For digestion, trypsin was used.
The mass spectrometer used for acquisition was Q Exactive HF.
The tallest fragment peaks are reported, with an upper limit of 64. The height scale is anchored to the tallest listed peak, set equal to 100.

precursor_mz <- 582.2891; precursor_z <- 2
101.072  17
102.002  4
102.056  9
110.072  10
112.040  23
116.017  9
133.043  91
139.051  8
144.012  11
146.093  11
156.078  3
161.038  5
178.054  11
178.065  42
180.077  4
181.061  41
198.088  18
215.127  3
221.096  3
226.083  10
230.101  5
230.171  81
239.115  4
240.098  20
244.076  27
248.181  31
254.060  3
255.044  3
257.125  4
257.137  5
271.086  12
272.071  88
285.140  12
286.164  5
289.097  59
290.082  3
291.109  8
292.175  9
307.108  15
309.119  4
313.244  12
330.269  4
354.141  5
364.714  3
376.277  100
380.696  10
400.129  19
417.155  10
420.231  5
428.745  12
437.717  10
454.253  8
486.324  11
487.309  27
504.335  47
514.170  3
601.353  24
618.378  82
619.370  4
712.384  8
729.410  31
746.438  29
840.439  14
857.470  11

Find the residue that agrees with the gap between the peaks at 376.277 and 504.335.
Delta = 128.058; match: glutamine (Q) (residue mass 128.059).

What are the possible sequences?
[Acetyl]-SC[Carbamidomethyl]QQNQK[TMT6plex]
Est. probability: 99%

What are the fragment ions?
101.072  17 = imm(Q)
102.002  4 = unassigned
102.056  9 = a1
110.072  10 = unassigned
112.040  23 = unassigned
116.017  9 = unassigned
133.043  91 = imm(C(cam))
139.051  8 = unassigned
144.012  11 = unassigned
146.093  11 = unassigned
156.078  3 = unassigned
161.038  5 = unassigned
178.054  11 = unassigned
178.065  42 = unassigned
180.077  4 = unassigned
181.061  41 = unassigned
198.088  18 = unassigned
215.127  3 = unassigned
221.096  3 = unassigned
226.083  10 = unassigned
230.101  5 = unassigned
230.171  81 = tag ion
239.115  4 = unassigned
240.098  20 = unassigned
244.076  27 = unassigned
248.181  31 = unassigned
254.060  3 = unassigned
255.044  3 = unassigned
257.125  4 = unassigned
257.137  5 = unassigned
271.086  12 = unassigned
272.071  88 = b2-H2O
285.140  12 = unassigned
286.164  5 = unassigned
289.097  59 = unassigned
290.082  3 = b2
291.109  8 = unassigned
292.175  9 = unassigned
307.108  15 = unassigned
309.119  4 = unassigned
313.244  12 = unassigned
330.269  4 = unassigned
354.141  5 = unassigned
364.714  3 = unassigned
376.277  100 = y1
380.696  10 = unassigned
400.129  19 = b3-H2O
417.155  10 = C[Carbamidomethyl]QQ internal
420.231  5 = unassigned
428.745  12 = unassigned
437.717  10 = unassigned
454.253  8 = unassigned
486.324  11 = y2-H2O
487.309  27 = y2-NH3
504.335  47 = y2
514.170  3 = unassigned
601.353  24 = y3-NH3
618.378  82 = y3
619.370  4 = unassigned
712.384  8 = unassigned
729.410  31 = y4-NH3
746.438  29 = y4
840.439  14 = unassigned
857.470  11 = y5-NH3

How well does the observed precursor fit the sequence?
Against the calculated m/z of 582.2875, the error is +2.8 ppm.